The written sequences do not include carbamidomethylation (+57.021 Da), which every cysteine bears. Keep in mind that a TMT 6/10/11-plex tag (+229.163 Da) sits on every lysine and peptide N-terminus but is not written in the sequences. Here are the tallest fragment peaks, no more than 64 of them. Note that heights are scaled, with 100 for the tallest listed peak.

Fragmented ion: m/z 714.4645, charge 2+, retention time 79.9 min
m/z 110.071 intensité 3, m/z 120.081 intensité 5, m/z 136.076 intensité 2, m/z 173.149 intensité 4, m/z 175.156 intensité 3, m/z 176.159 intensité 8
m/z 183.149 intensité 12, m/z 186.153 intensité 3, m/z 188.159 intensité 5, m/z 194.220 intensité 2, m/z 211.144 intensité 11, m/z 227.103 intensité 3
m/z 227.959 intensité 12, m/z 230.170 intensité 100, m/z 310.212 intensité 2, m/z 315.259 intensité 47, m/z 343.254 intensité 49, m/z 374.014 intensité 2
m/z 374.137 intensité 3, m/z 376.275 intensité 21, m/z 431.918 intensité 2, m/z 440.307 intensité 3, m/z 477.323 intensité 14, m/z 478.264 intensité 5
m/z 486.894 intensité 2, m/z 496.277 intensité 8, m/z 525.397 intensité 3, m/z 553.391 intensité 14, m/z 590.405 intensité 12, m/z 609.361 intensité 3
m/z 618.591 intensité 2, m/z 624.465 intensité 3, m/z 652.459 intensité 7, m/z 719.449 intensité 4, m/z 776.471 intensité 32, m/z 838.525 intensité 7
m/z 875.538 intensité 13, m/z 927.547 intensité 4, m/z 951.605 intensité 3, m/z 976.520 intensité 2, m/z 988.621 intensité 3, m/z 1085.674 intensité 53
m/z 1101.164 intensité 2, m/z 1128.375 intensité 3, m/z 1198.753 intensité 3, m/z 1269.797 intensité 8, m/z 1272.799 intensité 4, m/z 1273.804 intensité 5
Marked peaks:
- int(PL-CO), 183.15
- int(PL), 211.14
- cleaved tag, 230.17
- int(PLV), 310.21
- a1, 315.26
- b1, 343.25
- y1, 376.28
- b2, 440.31
- y2, 477.32
- int(PLVGE), 496.28
- a3, 525.40
- b3, 553.39
- y3, 590.41
- int(PLVGEL), 609.36
- a4, 624.47
- b4, 652.46
- y4, 719.45
- y5, 776.47
- b6, 838.53
- y6, 875.54
- b7, 951.61
- y7, 988.62
- y8, 1085.67
Best match: LPLVGELTK
Certainty: 99%
Modified residues: only the fixed ones
Molecular formula: C61[13C]8H120N12[15N]2O17
Calculated monoisotopic mass: 1426.9165 Da
Precursor mass error: -1.4 ppm
Cleavages seen: 8 of 8
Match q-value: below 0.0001
Protein match: Myosin 10A, isoform D (Myo10A, Q0KHU0)
Location: 670-678
Neutral mass: 1426.914 Da

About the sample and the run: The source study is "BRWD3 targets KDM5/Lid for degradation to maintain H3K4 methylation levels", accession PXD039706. Sample: Drosophila melanogaster. Recorded for this sample: material: embryos; time: 18-24 h after egg laying; extract: anti-HA immunoprecipitation; mixed conditions: BRWD3-HA IP and Oregon-R control IP, 3 replicates each. Protease used: trypsin. The fragmentation method was HCD, and the measurements were made on Orbitrap Fusion.